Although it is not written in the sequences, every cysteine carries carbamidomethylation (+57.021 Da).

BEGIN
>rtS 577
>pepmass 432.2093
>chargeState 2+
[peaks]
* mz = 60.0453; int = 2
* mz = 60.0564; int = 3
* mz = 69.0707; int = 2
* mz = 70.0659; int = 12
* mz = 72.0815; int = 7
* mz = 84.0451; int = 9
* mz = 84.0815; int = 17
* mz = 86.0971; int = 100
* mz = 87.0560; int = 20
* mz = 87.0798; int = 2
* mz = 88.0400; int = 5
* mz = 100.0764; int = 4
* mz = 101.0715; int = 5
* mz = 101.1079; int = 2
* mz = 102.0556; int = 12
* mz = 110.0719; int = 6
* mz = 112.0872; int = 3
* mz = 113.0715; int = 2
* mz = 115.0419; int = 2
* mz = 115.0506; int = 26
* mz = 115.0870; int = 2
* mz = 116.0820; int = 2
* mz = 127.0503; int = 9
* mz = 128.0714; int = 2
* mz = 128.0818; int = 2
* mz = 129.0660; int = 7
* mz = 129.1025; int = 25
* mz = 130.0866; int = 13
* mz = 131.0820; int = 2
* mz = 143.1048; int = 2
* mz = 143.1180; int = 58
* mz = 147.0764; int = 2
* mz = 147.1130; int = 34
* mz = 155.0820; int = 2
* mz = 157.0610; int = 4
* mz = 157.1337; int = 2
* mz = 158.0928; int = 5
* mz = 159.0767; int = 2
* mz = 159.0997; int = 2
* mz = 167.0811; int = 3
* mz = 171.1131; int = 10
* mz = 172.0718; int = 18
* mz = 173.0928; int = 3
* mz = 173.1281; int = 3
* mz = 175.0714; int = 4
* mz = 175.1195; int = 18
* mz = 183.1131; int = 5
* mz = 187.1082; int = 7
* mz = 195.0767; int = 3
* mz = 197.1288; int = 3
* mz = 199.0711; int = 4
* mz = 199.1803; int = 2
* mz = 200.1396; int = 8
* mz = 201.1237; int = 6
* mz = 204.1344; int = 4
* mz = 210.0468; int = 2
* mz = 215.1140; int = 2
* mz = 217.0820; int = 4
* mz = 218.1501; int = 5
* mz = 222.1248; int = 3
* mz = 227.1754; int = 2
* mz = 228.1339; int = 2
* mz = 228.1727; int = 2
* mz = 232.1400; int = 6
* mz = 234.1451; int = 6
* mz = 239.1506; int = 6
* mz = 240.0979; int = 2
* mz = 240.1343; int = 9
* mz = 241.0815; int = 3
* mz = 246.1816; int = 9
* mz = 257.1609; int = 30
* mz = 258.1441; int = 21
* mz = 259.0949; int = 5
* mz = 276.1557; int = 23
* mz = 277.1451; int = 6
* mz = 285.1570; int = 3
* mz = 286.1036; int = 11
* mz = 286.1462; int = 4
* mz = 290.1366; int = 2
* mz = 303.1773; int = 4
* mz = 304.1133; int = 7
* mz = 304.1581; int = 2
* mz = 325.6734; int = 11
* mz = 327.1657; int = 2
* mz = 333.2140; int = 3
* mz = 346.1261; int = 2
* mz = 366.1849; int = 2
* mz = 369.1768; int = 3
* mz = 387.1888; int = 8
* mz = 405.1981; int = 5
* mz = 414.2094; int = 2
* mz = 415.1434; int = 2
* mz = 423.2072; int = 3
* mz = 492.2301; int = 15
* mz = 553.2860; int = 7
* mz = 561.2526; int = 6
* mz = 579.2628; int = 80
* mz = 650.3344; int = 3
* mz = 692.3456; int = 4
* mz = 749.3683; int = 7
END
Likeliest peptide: GGGISSEEK (confident, 99%)
PTMs: none
Chemical formula: C34H58N10O16
Theoretical neutral mass: 862.4032 Da
Precursor error: +1.0 ppm
Intensity explained: 71%
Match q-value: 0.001
Source protein: Myosin-11 (nmy-1, Q20641)
Residues: 1717-1725
Interpreted peaks: Imm-L/I = 86.0971, y5 = 579.2628, internal GI-CO = 143.1180, y1 = 147.1130, a4 = 257.1609, b2 = 115.0506, y1-H2O = 129.1025, y2 = 276.1557, y2-H2O = 258.1441, a2 = 87.0560, b3 = 172.0718, Imm-K-NH3 = 84.0815, y4 = 492.2301, y1-NH3 = 130.0866, Imm-E = 102.0556, internal SSE-H2O = 286.1036, internal GI = 171.1131, Imm-E-H2O = 84.0451, y3-H2O = 387.1888, internal SSE = 304.1133, y7 = 749.3683, internal IS = 201.1237, y5-H2O = 561.2526, internal IS-H2O = 183.1131, internal EE = 259.0949, y3 = 405.1981, internal SE = 217.0820, internal SS-H2O = 157.0610, internal SS = 175.0714, internal SE-H2O = 199.0711, y6 = 692.3456, b4 = 285.1570, internal EE-H2O = 241.0815, internal IS-CO = 173.1281, prec-H2O^2 = 423.2072, Imm-K = 101.1079, y7-H2O^2 = 366.1849, internal SEE = 346.1261, internal GGI = 228.1339, Imm-S = 60.0453, y5^2 = 290.1366, internal SS-CO = 147.0764

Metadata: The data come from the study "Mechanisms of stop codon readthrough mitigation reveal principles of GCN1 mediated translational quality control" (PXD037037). Species in the dataset: Caenorhabditis elegans and Homo sapiens. The digest was prepared with trypsin. Instrument used: Q Exactive HF. Fragmentation used: HCD.